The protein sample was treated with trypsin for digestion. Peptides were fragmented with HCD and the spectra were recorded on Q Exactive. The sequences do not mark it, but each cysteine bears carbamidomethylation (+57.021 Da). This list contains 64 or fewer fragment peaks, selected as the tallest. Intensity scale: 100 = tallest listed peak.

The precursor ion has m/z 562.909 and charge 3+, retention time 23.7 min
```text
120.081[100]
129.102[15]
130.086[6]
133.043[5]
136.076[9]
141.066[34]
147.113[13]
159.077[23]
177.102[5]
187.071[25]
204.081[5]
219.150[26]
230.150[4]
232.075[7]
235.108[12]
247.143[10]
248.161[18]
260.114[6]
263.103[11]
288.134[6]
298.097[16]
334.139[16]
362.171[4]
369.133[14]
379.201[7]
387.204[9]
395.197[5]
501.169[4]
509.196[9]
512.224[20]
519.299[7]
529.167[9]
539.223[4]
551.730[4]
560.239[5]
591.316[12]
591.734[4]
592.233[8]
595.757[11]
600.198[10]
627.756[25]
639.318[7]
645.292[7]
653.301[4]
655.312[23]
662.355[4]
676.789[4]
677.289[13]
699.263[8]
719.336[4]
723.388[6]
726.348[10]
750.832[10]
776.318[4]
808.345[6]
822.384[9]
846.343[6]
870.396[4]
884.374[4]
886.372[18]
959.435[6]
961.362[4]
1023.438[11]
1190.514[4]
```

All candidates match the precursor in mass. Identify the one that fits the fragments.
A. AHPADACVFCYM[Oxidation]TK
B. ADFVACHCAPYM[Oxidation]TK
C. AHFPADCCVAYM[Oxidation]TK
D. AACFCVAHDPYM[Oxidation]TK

Best fit: B
Matched b and y ions: 4 for A, 16 for B, 4 for C and 5 for D.

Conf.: 99%
Ion assignments: F immonium 120.081, y1-H2O 129.102, y1-NH3 130.086, C(cam) immonium 133.043, Y immonium 136.076, y1 147.113, a2 159.077, b2 187.071, internal AC-CO 204.081, internal FV-CO 219.150, y2-H2O 230.150, internal AC 232.075, internal DF-CO 235.108, internal FV 247.143, y2 248.161, internal DF 263.103, internal CH 298.097, b3 334.139, internal DFV 362.171, internal ACH 369.133, y3 395.197, y8^2+ 512.224, internal ACHC 529.167, y9-CH4SO^2+ 560.239, y5-CH4SO 591.316, y9^2+ 592.233, y10-CH4SO^2+ 595.757, y10^2+ 627.756, y11-CH4SO^2+ 645.292, y5 655.312, y6-CH4SO 662.355, y11^2+ 677.289, y6 726.348, y12^2+ 750.832, y13^2+ 808.345, y7-CH4SO 822.384, y7 886.372, y8-CH4SO 959.435, b8 961.362, y8 1023.438, y10-CH4SO 1190.514